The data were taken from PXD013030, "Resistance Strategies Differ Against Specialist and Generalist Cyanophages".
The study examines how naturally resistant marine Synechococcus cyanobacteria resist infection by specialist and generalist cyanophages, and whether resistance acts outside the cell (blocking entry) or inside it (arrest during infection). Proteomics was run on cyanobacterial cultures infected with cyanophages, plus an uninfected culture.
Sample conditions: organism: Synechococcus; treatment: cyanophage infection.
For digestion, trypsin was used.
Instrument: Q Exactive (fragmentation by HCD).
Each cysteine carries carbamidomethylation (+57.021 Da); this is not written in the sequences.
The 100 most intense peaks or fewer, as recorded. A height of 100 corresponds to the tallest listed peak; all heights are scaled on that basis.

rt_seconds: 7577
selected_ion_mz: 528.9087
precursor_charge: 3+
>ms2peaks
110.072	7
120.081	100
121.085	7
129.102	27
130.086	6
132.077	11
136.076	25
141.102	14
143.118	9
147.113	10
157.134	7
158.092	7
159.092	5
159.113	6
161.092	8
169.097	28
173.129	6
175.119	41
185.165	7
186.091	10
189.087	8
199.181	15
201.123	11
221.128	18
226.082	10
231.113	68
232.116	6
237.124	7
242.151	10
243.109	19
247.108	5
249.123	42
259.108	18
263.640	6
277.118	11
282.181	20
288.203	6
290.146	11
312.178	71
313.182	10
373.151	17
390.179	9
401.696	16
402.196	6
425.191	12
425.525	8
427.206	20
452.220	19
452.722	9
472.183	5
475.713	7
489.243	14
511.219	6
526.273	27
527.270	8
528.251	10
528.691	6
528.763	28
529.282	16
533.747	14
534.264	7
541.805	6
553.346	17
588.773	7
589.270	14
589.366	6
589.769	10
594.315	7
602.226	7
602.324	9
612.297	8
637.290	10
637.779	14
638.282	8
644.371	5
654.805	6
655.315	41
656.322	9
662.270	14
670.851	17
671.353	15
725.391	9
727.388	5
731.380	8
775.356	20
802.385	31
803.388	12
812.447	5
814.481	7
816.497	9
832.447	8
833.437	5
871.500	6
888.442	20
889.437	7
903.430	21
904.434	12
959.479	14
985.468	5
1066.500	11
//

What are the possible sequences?
- EFNQYTFEVDHR | 99%

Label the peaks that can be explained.
110.07,imm H
120.08,imm F
121.09,imm F M+1
136.08,imm Y
158.09,y1-NH3
175.12,y1
243.11,internal-NQ
249.12,a2
259.11,b2-H2O
263.64,y4(2+)
277.12,b2
312.18,y2
313.18,y2 M+1
373.15,b3-H2O
390.18,internal-FNQ
401.70,y6(2+)
402.20,y6(2+) M+1
427.21,y3
452.22,y7(2+)
452.72,y7(2+) M+1
526.27,y4
533.75,y8(2+)
588.77,y9-H2O(2+)
589.27,y9-NH3(2+)
589.77,y9-NH3(2+) M+1
654.81,y10(2+)
655.32,y5
656.32,y5 M+1
802.39,y6
803.39,y6 M+1
903.43,y7
904.43,y7 M+1
1066.50,y8